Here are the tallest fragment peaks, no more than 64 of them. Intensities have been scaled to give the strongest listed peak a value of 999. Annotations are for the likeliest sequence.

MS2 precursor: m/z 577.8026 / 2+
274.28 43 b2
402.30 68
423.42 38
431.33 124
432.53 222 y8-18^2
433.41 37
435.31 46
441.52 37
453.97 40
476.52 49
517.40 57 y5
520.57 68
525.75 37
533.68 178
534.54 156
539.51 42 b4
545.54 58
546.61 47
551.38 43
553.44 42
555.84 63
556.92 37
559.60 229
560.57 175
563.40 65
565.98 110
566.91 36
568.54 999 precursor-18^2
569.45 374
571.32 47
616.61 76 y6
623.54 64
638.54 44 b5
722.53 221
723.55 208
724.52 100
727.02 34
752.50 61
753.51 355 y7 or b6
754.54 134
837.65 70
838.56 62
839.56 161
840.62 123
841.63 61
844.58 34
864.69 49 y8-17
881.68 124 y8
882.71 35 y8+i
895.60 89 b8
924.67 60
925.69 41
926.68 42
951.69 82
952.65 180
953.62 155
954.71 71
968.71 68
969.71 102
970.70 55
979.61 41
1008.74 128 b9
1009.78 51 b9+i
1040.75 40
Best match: SWQHVDAAIK - 0.99
Theoretical neutral mass: 1153.5880 Da | Error: +2.3 ppm | Share of listed intensity explained: 34% | Cleavages seen: 5 of 9 | Measured neutral mass: 1153.591 Da

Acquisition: The sample was sourced from Selaginella moellendorffii. Sample details: run type: fraction series; material: green tissue; extract: native protein extract, size exclusion chromatography; fraction: SEC fraction 26. The peptides result from digestion with trypsin. MS used: Orbitrap Fusion Lumos. Expect fragment mass errors of up to 0.5 m/z.